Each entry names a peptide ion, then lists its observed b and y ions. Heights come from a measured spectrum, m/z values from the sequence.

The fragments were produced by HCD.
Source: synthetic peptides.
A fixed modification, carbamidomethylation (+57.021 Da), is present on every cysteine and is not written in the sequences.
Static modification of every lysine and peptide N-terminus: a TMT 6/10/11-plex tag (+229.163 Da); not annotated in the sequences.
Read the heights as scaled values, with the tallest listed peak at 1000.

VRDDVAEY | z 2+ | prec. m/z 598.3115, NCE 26
mz:182.081 ab:160 (y1)
mz:358.200 ab:450 (b4²⁺)
mz:407.735 ab:70 (b5²⁺)
mz:443.253 ab:190 (b6²⁺)
mz:507.775 ab:1000 (b7²⁺)
mz:600.367 ab:60 (b3)
mz:715.394 ab:50 (b4)
mz:814.462 ab:80 (b5)
mz:885.499 ab:190 (b6)
mz:1014.542 ab:150 (b7)

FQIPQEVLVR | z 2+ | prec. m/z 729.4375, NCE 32
mz:175.119 ab:450 (y1)
mz:274.187 ab:40 (y2)
mz:377.239 ab:370 (b1)
mz:387.271 ab:50 (y3)
mz:420.751 ab:20 (y7²⁺)
mz:486.340 ab:290 (y4)
mz:505.297 ab:690 (b2)
mz:615.382 ab:30 (y5)
mz:618.381 ab:950 (b3)
mz:715.434 ab:10 (b4)
mz:743.441 ab:30 (y6)
mz:840.494 ab:1000 (y7)
mz:843.493 ab:90 (b5)
mz:953.578 ab:230 (y8)
mz:972.535 ab:340 (b6)
mz:1071.604 ab:190 (b7)
mz:1081.636 ab:330 (y9)
mz:1184.688 ab:170 (b8)
mz:1283.756 ab:160 (b9)

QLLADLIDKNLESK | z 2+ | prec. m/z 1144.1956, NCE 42
mz:358.229 ab:1000 (b1)
mz:376.276 ab:220 (y1)
mz:463.308 ab:290 (y2)
mz:471.313 ab:650 (b2)
mz:584.397 ab:370 (b3)
mz:592.350 ab:110 (y3)
mz:655.434 ab:170 (b4)
mz:705.434 ab:70 (y4)
mz:759.469 ab:70 (y9²⁺)
mz:770.461 ab:650 (b5)
mz:791.982 ab:40 (b10²⁺)
mz:819.477 ab:110 (y5)
mz:883.545 ab:130 (b6)
mz:996.629 ab:70 (b7)
mz:1111.656 ab:100 (b8)
mz:1176.735 ab:160 (y6)
mz:1291.762 ab:50 (y7)
mz:1468.914 ab:30 (b9)
mz:1517.930 ab:30 (y9)
mz:1582.957 ab:30 (b10)